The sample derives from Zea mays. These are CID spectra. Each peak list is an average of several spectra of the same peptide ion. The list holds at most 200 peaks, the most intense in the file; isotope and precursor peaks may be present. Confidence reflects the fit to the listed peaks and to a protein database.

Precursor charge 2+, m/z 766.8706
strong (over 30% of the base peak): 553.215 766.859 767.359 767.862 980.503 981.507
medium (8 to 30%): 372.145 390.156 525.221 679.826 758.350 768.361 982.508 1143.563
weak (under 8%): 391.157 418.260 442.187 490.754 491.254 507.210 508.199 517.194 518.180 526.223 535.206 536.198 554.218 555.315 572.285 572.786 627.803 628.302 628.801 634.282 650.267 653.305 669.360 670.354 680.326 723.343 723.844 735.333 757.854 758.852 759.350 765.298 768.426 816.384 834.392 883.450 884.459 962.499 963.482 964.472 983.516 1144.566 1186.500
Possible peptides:
1. SSSQYPDVNHATVK: 99%
Molecular formula: C65H101N19O24
From protein: Malate dehydrogenase, cytoplasmic (Q08062)
Position in protein: 189-202
Species: Zea mays
Residues the ladder does not order: S3-Q4, D7-V8, T12-K14
Peak assignments:
b4-H2O: 372.145
b4: 390.156
b4 13C: 391.157
y4: 418.260
y9^2: 490.754
y9^2 13C: 491.254
a5: 525.221
a5 13C: 526.223
b5-H2O: 535.206
b5: 553.215
b5 13C: 554.218
y5: 555.315
y10^2: 572.285
y10^2 13C: 572.786
y11-NH3^2: 627.803
y11-NH3^2 13C: 628.302
y11-NH3^2 13C2: 628.801
int PDVNHA: 634.282
b6: 650.267
y6: 669.360
y6 13C: 670.354
y12^2: 679.826
y12^2 13C: 680.326
y13^2: 723.343
y13^2 13C: 723.844
parent-H2O^2: 757.854
parent-NH3^2: 758.350
parent-NH3^2 13C: 758.852
parent-NH3^2 13C2: 759.350
parent^2: 766.859
parent^2 13C: 767.359
parent^2 13C2: 767.862
parent^2 13C3: 768.361
y8: 883.450
y8 13C: 884.459
y9-H2O: 962.499
y9-NH3: 963.482
y9-NH3 13C: 964.472
y9: 980.503
y9 13C: 981.507
y9 13C2: 982.508
y9 13C3: 983.516
y10: 1143.563
y10 13C: 1144.566
b11: 1186.500